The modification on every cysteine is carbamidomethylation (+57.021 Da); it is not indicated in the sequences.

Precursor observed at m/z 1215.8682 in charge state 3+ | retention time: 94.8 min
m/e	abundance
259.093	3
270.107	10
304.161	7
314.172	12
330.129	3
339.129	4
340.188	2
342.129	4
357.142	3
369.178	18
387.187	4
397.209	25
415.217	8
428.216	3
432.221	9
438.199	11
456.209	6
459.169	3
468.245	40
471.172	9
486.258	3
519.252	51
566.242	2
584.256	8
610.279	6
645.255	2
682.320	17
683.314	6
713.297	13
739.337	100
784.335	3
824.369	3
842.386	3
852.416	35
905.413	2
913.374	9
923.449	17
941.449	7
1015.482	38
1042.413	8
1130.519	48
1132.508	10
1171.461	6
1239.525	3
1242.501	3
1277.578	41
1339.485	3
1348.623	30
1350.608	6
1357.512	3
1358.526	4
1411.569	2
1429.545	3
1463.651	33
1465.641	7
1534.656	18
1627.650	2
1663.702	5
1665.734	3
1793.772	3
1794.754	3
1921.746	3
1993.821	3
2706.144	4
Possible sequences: {"DVVTAPDGSVPDEELEAEEEADAFDYLGYSQER": "99%"}
Mods: none; Bonds covered: 18 of 32; Species: Sordaria macrospora; Precursor neutral mass: 3644.583 Da; Order not fixed by the main ion series: D1-V3, P6-S9, P11-E19, E32-R33
Ion assignments:
- int. EE, 259.093
- int. PDG, 270.107
- y2, 304.161
- b3, 314.172
- int. EAE, 330.129
- int. PDE, 342.129
- int. PDGS, 357.142
- b4-H2O, 397.209
- b4, 415.217
- y3, 432.221
- int. PDGSV, 456.209
- int. EAEE, 459.169
- b5-H2O, 468.245
- int. PDEE, 471.172
- b5, 486.258
- y4, 519.252
- int. PDEEL, 584.256
- y5, 682.320
- int. PDEELE, 713.297
- y6, 739.337
- b9-H2O, 824.369
- b9, 842.386
- y7, 852.416
- b10-H2O, 923.449
- b10, 941.449
- y8, 1015.482
- y9, 1130.519
- y10, 1277.578
- y11, 1348.623
- y12, 1463.651
- y26-H2O++, 1465.641
- y13, 1534.656
- y14, 1663.702

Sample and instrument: The sample material stems from Sordaria macrospora. The proteins were cleaved with trypsin.